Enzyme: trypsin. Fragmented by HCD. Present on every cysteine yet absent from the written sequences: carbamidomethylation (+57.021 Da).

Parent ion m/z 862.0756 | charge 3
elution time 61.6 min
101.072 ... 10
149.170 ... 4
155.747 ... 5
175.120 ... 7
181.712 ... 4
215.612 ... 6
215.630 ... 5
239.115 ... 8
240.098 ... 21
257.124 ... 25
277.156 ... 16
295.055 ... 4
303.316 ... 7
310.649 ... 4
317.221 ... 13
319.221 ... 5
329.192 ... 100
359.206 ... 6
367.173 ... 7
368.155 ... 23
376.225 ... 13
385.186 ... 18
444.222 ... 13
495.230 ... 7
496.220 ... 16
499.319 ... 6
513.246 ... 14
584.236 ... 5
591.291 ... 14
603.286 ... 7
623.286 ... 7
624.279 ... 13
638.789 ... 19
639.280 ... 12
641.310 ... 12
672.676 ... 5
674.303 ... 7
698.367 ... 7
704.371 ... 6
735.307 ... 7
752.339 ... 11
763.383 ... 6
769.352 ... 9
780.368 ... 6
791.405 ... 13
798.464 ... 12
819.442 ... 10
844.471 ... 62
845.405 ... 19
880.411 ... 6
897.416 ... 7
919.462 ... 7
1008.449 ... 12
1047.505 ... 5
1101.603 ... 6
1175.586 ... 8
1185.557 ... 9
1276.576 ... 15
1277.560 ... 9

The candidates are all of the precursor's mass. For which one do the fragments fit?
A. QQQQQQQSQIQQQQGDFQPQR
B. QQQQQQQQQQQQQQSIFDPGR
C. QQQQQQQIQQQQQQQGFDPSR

Option B: QQQQQQQQQQQQQQSIFDPGR. Matched b and y ions stand at 7 for A, 16 for B and 8 for C.

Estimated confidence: firm, 99%
Peak annotations: 175.120 is y1 | 329.192 is y3 | 444.222 is y4 | 591.291 is y5 | 704.371 is y6 | 791.405 is y7 | 919.462 is y8 | 1047.505 is y9 | 1175.586 is y10 | 780.368 is y13++ | 257.124 is b2 | 385.186 is b3 | 513.246 is b4 | 641.310 is b5 | 769.352 is b6 | 897.416 is b7 | 239.115 is b2-H2O | 240.098 is b2-NH3 | 367.173 is b3-H2O | 368.155 is b3-NH3 | 495.230 is b4-H2O | 496.220 is b4-NH3 | 623.286 is b5-H2O | 624.279 is b5-NH3 | 752.339 is b6-NH3 | 1008.449 is b8-NH3 | 101.072 is a1